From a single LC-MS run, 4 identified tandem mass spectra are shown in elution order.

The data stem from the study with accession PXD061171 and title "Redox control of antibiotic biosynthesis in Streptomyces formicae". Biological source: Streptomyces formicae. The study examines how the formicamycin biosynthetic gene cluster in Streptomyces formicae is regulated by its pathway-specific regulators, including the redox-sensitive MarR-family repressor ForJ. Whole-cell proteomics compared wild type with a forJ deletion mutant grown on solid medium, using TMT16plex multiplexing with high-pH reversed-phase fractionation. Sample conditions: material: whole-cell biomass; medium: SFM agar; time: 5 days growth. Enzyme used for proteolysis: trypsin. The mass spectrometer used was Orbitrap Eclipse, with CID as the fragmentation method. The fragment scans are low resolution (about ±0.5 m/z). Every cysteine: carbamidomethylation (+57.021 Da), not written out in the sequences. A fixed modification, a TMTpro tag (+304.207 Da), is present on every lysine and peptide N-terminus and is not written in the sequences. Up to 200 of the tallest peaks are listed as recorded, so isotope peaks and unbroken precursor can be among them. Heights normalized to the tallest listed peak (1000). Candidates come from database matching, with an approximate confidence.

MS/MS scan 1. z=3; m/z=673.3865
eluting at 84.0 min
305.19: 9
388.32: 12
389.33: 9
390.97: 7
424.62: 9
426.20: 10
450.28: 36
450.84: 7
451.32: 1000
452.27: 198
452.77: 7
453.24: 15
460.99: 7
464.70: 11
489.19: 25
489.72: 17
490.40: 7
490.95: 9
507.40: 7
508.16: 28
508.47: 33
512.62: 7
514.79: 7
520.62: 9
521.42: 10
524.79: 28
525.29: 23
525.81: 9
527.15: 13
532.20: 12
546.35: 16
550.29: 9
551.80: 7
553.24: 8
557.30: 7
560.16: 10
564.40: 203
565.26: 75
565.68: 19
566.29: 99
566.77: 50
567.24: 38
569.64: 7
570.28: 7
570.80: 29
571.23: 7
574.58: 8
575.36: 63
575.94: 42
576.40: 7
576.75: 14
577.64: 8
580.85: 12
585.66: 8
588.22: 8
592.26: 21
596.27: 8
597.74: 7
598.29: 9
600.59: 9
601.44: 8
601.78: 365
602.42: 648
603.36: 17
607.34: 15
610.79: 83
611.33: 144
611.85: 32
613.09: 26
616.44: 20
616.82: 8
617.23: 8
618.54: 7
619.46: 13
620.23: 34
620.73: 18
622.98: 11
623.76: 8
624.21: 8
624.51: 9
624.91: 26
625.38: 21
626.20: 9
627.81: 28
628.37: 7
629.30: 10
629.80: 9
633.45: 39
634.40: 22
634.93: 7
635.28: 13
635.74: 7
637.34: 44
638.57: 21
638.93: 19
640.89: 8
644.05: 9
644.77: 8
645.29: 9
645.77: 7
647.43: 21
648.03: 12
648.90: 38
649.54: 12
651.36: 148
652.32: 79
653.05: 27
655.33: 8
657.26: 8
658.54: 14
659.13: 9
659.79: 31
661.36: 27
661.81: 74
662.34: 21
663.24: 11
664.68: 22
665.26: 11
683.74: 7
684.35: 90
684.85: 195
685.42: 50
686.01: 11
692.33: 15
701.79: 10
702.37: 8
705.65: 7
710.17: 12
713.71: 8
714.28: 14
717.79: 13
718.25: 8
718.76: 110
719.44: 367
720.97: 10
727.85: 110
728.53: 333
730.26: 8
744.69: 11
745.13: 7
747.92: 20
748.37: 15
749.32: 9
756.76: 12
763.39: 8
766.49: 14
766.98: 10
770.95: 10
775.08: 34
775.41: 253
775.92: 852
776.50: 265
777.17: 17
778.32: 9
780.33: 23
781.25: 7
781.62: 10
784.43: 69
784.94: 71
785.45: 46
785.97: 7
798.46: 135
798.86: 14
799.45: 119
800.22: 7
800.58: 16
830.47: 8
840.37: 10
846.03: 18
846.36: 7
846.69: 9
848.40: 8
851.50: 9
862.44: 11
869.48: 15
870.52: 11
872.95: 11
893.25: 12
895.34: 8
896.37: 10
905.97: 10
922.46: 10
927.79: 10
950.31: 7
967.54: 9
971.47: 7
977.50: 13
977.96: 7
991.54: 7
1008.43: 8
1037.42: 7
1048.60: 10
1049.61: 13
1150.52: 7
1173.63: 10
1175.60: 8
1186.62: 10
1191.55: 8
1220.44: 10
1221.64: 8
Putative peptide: IM(ox)SPVEATAFSLK [confident]
Matched intensity: 43%
Protein match: Isocitrate dehydrogenase [NADP] (KY5_1371c, A0A291Q3V9)
Protein positions: 516-528
Precursor neutral mass: 2017.138 Da
Peak assignments:
451.32	y1
564.40	y2
651.36	y3
798.46	y4
489.19	b6++
524.79	b7++
575.36	b8++
611.33	b9++
684.85	b10++
784.43	b12++
633.45	y3-H2O
566.29	b8-H2O++
601.78	b9-H2O++
775.92	b12-H2O++
727.85	b11++ or y11++
452.27	y1 13C

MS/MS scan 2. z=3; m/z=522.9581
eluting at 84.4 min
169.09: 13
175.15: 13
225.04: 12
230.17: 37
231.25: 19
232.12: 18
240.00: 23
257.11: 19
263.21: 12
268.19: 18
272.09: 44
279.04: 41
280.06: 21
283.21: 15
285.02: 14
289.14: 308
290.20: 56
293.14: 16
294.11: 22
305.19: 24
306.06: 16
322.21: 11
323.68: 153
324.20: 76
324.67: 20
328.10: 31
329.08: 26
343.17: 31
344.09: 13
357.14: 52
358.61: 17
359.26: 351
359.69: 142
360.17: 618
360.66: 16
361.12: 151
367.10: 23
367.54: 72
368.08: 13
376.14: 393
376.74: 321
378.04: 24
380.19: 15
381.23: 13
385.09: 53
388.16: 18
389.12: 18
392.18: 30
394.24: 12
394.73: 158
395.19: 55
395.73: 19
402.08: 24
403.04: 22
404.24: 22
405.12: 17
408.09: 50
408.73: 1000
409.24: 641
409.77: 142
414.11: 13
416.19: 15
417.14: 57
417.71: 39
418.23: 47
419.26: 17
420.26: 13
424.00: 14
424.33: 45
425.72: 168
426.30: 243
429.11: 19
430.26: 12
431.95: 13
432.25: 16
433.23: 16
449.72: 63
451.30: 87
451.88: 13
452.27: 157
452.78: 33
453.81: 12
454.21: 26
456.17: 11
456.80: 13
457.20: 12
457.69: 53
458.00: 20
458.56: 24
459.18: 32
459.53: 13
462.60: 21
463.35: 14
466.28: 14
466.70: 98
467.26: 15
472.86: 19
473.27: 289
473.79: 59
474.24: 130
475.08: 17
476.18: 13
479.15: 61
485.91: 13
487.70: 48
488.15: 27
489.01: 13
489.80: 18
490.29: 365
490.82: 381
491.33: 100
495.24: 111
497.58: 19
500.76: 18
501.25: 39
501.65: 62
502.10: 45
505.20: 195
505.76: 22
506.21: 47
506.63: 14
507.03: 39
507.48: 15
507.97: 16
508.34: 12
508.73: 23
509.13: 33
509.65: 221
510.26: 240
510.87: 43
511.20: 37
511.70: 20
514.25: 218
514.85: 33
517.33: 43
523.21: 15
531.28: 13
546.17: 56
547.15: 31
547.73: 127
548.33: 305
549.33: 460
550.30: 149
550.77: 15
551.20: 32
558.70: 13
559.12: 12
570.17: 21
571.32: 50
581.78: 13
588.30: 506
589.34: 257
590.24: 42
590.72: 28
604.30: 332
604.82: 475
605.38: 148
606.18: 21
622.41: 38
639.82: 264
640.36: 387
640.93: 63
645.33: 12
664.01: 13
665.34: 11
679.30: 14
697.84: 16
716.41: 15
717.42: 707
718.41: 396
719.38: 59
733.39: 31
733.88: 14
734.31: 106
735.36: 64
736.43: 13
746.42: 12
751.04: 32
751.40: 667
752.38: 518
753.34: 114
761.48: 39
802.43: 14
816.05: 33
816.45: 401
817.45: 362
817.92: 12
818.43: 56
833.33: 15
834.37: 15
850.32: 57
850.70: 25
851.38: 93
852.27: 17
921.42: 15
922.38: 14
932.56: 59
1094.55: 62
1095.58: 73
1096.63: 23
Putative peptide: LMPAVYDLANR [confident]
Matched intensity: 46%
Protein match: Glucose-6-phosphate 1-dehydrogenase (zwf, A0ABY3WP39)
Protein positions: 43-53
Precursor neutral mass: 1565.852 Da
Peak assignments:
289.14	y2
360.17	y3
473.27	y4
588.30	y5
751.40	y6
376.14	y6++
425.72	y7++
510.26	y9++
549.33	b2
323.68	b3++
717.42	b4
816.45	b5
408.73	b5++
490.29	b6++
1094.55	b7
547.73	b7++
604.82	b8++
639.82	b9++
343.17	y3-NH3
734.31	y6-NH3
452.27	y8-H2O++
550.30	b2 13C
589.34	y5 13C
718.41	b4 13C
735.36	y6-NH3 13C

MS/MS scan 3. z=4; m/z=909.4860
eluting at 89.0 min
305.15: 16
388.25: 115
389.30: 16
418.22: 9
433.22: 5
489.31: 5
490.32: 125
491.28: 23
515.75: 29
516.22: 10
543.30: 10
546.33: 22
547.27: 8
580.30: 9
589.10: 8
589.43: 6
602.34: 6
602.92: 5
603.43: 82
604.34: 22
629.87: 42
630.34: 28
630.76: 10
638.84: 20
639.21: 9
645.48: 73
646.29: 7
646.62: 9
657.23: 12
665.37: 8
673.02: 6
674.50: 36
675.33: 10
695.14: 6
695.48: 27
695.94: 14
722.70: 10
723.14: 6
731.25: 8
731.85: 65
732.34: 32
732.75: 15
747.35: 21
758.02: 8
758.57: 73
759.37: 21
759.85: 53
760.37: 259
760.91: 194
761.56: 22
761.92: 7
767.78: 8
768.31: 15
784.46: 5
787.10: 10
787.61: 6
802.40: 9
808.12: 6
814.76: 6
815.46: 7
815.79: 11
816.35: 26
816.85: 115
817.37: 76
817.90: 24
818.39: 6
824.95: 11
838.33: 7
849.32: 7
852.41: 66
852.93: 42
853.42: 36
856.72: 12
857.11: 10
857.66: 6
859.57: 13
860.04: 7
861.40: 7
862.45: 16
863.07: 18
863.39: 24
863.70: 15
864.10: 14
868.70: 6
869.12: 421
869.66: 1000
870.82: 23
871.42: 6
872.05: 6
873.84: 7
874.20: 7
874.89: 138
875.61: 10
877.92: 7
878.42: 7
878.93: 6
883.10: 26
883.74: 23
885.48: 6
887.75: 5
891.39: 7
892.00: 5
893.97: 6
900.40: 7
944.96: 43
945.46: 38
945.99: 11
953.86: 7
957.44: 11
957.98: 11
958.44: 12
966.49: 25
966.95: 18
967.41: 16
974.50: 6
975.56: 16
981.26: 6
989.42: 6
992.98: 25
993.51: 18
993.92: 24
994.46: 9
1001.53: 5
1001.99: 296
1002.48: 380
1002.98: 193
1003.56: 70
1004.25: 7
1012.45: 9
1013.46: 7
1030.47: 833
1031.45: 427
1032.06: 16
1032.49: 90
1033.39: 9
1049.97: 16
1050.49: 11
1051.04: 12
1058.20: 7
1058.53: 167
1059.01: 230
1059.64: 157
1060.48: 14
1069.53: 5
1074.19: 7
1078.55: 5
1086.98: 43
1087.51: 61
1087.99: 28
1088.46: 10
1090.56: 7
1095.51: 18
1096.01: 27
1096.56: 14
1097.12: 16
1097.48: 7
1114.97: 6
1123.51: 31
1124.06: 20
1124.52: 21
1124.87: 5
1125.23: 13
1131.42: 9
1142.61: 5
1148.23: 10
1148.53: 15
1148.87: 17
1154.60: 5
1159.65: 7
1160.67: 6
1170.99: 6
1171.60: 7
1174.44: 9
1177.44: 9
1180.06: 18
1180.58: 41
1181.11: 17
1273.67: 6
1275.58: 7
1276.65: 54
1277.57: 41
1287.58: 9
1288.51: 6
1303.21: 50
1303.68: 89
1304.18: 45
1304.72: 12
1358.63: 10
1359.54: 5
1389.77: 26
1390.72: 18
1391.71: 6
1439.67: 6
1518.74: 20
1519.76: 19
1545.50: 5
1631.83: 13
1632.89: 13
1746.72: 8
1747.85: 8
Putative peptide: GALVIGCDSVLELDGQALGKPADAEEATAR [confident]
Matched intensity: 32%
Protein match: Nucleoside triphosphate pyrophosphatase (KY5_5059c, A0A291QEY5)
Protein positions: 68-97
Precursor neutral mass: 3633.915 Da
Peak assignments:
747.35	y7
1030.47	y10
515.75	y10++
944.96	y16++
1123.51	y19++
546.33	b3
645.48	b4
758.57	b5
1276.65	b10
1389.77	b11
966.49	b16++
1001.99	b17++
1058.53	b18++
1303.68	b20++
760.37	y12++ or b12++
816.85	y13++ or b13++
547.27	b3 13C
646.29	b4 13C
759.37	b5 13C
1031.45	y10 13C
1277.57	b10 13C
1390.72	b11 13C

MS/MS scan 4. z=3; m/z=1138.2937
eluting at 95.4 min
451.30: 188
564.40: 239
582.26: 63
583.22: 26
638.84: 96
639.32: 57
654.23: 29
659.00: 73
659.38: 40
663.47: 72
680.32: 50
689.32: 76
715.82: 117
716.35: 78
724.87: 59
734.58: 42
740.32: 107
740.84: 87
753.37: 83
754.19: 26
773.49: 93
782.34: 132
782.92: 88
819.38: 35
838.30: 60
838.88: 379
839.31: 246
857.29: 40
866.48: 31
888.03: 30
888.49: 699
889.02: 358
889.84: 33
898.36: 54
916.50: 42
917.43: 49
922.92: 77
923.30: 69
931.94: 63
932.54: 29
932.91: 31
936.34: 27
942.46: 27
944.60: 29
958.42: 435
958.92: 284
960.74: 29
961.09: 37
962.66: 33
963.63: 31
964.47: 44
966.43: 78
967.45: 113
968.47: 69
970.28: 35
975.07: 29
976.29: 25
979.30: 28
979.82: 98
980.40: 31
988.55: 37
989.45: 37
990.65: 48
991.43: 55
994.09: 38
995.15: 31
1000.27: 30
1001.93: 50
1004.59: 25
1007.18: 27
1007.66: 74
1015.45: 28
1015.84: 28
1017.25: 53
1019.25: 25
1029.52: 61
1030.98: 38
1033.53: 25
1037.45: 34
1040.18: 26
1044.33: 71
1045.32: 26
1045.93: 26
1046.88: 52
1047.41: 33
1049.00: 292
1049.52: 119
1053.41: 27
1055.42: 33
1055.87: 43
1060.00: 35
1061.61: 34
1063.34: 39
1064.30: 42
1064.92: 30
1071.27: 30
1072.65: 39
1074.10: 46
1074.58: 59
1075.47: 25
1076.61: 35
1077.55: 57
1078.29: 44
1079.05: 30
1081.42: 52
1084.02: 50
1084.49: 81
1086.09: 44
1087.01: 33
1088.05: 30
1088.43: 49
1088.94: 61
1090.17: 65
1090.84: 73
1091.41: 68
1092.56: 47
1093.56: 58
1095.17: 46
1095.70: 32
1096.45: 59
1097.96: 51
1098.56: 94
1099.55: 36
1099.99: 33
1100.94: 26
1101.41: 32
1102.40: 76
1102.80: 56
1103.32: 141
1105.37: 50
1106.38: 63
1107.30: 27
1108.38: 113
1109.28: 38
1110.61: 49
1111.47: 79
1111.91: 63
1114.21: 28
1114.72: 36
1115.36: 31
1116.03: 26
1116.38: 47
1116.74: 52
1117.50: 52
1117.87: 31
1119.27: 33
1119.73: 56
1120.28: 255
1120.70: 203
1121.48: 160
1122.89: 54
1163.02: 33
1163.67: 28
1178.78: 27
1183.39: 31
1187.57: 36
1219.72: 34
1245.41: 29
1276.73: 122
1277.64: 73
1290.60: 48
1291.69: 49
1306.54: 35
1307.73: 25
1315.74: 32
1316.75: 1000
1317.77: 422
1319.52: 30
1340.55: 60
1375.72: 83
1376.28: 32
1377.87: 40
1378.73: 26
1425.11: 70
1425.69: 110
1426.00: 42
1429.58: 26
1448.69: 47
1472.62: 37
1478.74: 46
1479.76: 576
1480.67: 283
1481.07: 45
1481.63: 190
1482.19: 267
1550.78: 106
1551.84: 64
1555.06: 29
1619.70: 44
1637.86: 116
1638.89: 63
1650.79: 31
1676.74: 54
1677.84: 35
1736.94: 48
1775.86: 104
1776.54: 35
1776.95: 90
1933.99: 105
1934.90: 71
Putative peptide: VTTATGEQALTADLVSAYPEQDLAVIK [fairly confident]
Matched intensity: 43%
Protein match: Secreted protease (KY5_2155, A0A291Q6Q5)
Protein positions: 100-126
Precursor neutral mass: 3411.859 Da
Peak assignments:
451.30	y1
564.40	y2
663.47	y3
734.58	y4
962.66	y6
1219.72	y8
1316.75	y9
1479.76	y10
740.32	y10++
1550.78	y11
1637.86	y12
1736.94	y13
964.47	b7
1163.67	b9
1276.73	b10
638.84	b10++
1448.69	b12
782.34	b13++
838.88	b14++
1775.86	b15
888.49	b15++
1933.99	b17
967.45	b17++
1049.00	b18++
1375.72	b24++
1425.69	b25++
1482.19	b26++
944.60	y6-H2O
1074.58	b8-H2O
773.49	b13-H2O++
958.42	b17-H2O++
1075.47	b8-H2O 13C
1277.64	b10 13C
1317.77	y9 13C
1480.67	y10 13C
1551.84	y11 13C
1638.89	y12 13C
1934.90	b17 13C